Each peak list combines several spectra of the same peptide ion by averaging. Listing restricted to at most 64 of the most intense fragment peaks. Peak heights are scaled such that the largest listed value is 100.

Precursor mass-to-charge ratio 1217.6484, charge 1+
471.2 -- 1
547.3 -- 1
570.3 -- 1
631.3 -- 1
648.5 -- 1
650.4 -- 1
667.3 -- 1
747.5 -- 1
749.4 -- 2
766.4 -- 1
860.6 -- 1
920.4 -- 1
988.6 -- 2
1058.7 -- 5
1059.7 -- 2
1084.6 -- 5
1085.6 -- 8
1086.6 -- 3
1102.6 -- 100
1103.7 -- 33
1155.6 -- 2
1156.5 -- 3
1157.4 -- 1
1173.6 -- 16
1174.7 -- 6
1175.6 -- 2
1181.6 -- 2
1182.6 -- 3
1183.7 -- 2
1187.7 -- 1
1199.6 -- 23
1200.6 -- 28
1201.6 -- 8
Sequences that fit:
1. DNQIVTLTASR (0.99)
Modifications: none | Monoisotopic mass: 1216.6412 Da | Intensity explained: 73% | Bonds covered: 2 of 10 | Taxon: Escherichia coli | Stretches of unproven order: Q3-R11
Annotation:
  988.6 y9
  1085.6 y10-NH3
  1086.6 y10-NH3 isotope
  1102.6 y10
  1103.7 y10 isotope
  1199.6 precursor-H2O
  1200.6 precursor-NH3

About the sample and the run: Sample from Escherichia coli. The data were collected using CID fragmentation. Fragment m/z values are accurate only to about 0.5.